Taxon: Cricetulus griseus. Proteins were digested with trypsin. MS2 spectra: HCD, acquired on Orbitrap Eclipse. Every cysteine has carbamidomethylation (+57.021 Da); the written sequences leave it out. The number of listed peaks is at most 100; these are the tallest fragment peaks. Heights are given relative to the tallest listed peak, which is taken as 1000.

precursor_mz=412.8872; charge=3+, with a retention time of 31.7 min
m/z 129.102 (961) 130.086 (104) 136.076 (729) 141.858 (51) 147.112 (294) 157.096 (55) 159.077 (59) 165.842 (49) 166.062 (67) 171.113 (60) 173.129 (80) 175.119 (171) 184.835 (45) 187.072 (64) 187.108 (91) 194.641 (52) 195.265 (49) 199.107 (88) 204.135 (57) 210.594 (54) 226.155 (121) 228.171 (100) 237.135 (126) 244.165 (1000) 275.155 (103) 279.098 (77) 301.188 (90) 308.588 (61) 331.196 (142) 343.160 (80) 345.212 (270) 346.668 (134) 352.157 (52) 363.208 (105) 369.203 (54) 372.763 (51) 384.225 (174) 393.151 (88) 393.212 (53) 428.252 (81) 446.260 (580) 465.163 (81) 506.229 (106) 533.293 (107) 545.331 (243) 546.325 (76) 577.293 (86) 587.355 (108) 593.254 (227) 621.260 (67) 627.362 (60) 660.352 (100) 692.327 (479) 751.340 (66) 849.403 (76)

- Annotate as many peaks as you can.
  129.102 [y1-H2O+], 130.086 [y1-NH3+], 136.076 [Imm-Y], 147.112 [y1+], 159.077 [internal-GE-CO], 187.072 [internal-GE], 199.107 [b4-NH3++], 226.155 [y2-H2O+], 228.171 [b2+], 244.165 [y2+], 279.098 [internal-YD], 345.212 [y3+], 346.668 [b6++], 428.252 [y4-H2O+], 446.260 [y4+], 465.163 [internal-GEYD], 545.331 [y5+], 577.293 [b5+], 660.352 [y6+], 692.327 [b6+]

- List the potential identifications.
  1) VKGEYDVTTPK [99%]

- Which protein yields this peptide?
  Neuroblast differentiation-associated protein AHNAK isoform X20 (Ahnak, A0A9J7GVT0), residues 713 to 723 (not unique: other genes encoding it, 1).